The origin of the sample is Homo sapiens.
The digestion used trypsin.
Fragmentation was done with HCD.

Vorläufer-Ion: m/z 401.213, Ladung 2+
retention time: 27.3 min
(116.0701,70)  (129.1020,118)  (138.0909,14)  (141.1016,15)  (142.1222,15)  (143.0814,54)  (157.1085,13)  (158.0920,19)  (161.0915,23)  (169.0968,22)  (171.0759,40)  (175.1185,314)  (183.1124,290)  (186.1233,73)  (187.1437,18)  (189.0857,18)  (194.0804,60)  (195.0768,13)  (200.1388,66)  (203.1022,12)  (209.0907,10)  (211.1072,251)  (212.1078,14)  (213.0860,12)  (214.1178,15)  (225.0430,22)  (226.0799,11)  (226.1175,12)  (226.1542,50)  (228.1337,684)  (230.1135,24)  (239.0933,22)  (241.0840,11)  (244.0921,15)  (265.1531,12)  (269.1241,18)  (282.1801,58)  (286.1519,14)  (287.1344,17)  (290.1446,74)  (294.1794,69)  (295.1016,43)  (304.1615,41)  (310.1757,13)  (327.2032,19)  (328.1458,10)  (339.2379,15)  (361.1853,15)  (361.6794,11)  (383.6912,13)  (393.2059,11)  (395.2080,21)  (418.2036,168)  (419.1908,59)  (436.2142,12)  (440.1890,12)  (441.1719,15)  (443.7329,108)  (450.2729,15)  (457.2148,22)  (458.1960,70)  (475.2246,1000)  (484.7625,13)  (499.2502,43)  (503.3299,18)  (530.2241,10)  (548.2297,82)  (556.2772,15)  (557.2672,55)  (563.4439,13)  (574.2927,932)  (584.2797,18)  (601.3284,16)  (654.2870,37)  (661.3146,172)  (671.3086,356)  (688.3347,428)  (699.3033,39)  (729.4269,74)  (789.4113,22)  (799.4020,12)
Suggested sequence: LNVGNER [0.99]
Formula: C32H56N12O12
Calculated mass: 800.4141 Da
Organism: Homo sapiens
Measured neutral mass: 800.411 Da
Order not shown by the fragments: none
Assigned peaks: 175.1185 y_1+ +R, 304.1615 y_2+ +E, 418.2036 y_3+ +N, 475.2246 y_4+ +G, 574.2927 y_5+ +V, 688.3347 y_6+ +N, 228.1337 b_2+ +LN, 327.2032 b_3+ +V, 157.1085 y_1-H2O+, 158.0920 y_1-NH3+, 286.1519 y_2-H2O+, 287.1344 y_2-NH3+, 457.2148 y_4-H2O+, 458.1960 y_4-NH3+, 556.2772 y_5-H2O+, 557.2672 y_5-NH3+, 671.3086 y_6-NH3+, 211.1072 b_2-NH3+, 310.1757 b_3-NH3+, 200.1388 a_2+, 186.1233 internal NV-CO, 214.1178 internal NV, 226.0799 internal NE-H2O, 244.0921 internal NE